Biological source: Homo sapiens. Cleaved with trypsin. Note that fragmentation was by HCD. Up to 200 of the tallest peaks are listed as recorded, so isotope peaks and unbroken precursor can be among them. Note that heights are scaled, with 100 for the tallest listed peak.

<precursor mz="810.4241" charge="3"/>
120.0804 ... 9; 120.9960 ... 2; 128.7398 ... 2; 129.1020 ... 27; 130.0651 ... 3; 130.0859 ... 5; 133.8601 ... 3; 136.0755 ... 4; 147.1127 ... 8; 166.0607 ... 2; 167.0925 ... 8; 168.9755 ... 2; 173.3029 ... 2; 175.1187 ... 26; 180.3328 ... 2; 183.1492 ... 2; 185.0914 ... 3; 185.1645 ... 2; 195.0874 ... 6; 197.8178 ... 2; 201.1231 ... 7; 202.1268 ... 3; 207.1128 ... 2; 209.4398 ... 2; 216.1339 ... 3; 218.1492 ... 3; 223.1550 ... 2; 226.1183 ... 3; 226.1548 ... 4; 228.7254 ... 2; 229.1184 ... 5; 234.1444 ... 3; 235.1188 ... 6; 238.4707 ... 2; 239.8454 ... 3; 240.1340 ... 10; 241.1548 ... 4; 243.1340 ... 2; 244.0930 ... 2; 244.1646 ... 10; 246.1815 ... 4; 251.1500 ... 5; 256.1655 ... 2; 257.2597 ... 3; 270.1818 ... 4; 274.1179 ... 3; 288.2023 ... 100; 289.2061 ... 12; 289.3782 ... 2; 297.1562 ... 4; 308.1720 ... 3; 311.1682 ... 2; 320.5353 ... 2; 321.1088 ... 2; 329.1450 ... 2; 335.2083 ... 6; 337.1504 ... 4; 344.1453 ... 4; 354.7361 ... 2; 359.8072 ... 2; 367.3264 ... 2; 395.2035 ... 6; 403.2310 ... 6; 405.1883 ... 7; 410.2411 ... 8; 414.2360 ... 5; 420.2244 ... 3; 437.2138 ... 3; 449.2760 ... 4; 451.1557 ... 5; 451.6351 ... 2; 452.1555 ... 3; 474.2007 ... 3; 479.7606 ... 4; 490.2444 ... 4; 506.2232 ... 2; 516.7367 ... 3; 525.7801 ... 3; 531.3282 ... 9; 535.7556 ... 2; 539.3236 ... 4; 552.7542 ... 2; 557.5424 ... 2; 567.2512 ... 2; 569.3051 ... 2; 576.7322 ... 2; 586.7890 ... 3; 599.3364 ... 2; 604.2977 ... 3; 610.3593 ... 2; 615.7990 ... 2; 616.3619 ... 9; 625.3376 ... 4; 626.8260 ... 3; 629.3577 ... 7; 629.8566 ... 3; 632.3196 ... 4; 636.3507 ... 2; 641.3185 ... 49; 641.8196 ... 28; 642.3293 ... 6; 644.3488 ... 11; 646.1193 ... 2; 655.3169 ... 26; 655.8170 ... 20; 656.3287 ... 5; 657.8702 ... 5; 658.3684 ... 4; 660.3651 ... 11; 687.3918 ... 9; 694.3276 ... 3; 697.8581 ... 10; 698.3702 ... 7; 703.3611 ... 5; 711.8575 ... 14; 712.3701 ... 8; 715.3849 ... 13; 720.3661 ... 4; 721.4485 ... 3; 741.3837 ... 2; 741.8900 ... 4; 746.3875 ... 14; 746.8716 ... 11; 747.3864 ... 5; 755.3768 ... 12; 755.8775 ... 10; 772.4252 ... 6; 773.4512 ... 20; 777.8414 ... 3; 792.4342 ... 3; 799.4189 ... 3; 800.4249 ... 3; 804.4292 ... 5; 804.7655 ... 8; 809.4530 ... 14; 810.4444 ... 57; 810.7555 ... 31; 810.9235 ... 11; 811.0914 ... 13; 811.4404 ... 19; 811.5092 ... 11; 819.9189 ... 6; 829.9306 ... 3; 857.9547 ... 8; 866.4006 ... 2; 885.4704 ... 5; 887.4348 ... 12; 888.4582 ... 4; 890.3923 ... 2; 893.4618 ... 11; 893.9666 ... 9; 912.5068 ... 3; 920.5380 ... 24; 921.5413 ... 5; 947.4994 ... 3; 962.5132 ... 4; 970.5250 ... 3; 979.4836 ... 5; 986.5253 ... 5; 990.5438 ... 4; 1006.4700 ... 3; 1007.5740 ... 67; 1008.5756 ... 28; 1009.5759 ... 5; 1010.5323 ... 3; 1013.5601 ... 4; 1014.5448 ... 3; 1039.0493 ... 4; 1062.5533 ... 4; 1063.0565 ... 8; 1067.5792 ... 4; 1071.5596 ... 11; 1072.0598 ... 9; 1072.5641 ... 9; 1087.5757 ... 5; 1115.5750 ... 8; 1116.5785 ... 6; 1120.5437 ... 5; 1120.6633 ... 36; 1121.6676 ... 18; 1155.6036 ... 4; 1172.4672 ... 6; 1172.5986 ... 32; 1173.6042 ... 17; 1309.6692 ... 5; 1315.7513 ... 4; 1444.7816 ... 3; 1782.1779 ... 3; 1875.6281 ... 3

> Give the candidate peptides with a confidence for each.
1) [-17.0265]-QKLGPHAGDVEGHLSFLEKDLR | 99%

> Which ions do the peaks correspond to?
175.1187 is y_1, 288.2023 is y_2, 403.2310 is y_3, 531.3282 is y_4, 660.3651 is y_5, 773.4512 is y_6, 920.5380 is y_7, 629.3577 is y_10^2, 657.8702 is y_11^2, 857.9547 is y_15^2, 893.4618 is y_16^2, 1010.5323 is y_18^2, 240.1340 is b_2, 410.2411 is b_4, 644.3488 is b_6, 715.3849 is b_7, 772.4252 is b_8, 887.4348 is b_9, 986.5253 is b_10, 586.7890 is b_12^2, 655.3169 is b_13^2, 711.8575 is b_14^2, 755.3768 is b_15^2, 885.4704 is b_17^2, 990.5438 is y_8-NH3, 335.2083 is b_3-H2O, 698.3702 is b_7-NH3, 703.3611 is b_14-NH3^2, 746.8716 is b_15-NH3^2, 819.9189 is b_16-H2O^2, 616.3619 is a_6, 687.3918 is a_7, 804.4292 is prec-H2O^3, 167.0925 is internal GH-CO, 195.0874 is internal GH, 201.1231 is internal LS, 223.1550 is internal HL-CO, 229.1184 is internal VE, 235.1188 is internal PH, 243.1340 is internal LE, 244.0930 is internal AGD, 251.1500 is internal HL, 308.1720 is internal GHL, 344.1453 is internal DVE, 395.2035 is internal GHLS, 437.2138 is internal EGHL, 120.0804 is Imm-F, 289.2061 is y_2 13C, 629.8566 is y_10^2 13C, 655.8170 is b_13^2 13C, 658.3684 is y_11^2 13C, 755.8775 is b_15^2 13C, 804.7655 is prec-H2O^3 13C, 893.9666 is y_16^2 13C, 921.5413 is y_7 13C

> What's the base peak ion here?
The peak at m/z 288.2023 is assigned to y_2, which represents the last 2 residues (LR), charge 1+.

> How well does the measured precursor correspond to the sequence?
Compared with the calculated m/z (810.4239), the error amounts to +0.2 ppm.

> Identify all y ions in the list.
y1, y2, y3, y4, y5, y6, y7, y10, y11, y15, y16 and y18.

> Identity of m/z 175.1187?
The peak at m/z 175.1187 belongs to y_1, i.e. the last residue (R), charge 1+.